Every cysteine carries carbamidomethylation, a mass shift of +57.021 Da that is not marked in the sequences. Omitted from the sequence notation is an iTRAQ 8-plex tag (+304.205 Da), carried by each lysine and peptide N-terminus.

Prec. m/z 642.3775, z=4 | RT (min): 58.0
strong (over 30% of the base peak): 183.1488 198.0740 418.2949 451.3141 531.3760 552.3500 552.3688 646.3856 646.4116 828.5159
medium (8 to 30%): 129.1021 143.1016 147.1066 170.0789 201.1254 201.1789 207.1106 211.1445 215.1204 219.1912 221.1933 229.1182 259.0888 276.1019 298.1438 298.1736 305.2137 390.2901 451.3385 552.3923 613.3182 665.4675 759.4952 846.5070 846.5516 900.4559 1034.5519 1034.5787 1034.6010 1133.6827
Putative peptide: LIDISMGVITPLSEQLTK [90%]
Calculated monoisotopic mass: 2565.4913 Da
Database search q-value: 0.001
Precursor neutral mass: 2565.481 Da
Order not fixed by the main ion series: M6-G7, V8-L16
Annotated peaks: 451.3141 y1, 552.3688 y2, 418.2949 b1, 531.3760 b2, 646.4116 b3, 759.4952 b4, 846.5070 b5, 1034.5787 b7, 828.5159 b5-H2O, 183.1488 internal PL-CO, 211.1445 internal PL, 229.1182 internal ID, 276.1019 internal SMG, 298.1736 internal PLS, 305.2137 whole tag

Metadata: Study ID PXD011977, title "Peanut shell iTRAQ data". Organism(s): Arachis hypogaea. Sample details: run type: fraction series; material: shell; extract: high-pH reversed-phase peptide fraction; itraq channels: mixed treatment conditions. The protein sample was treated with trypsin for digestion. Measured on TripleTOF 5600.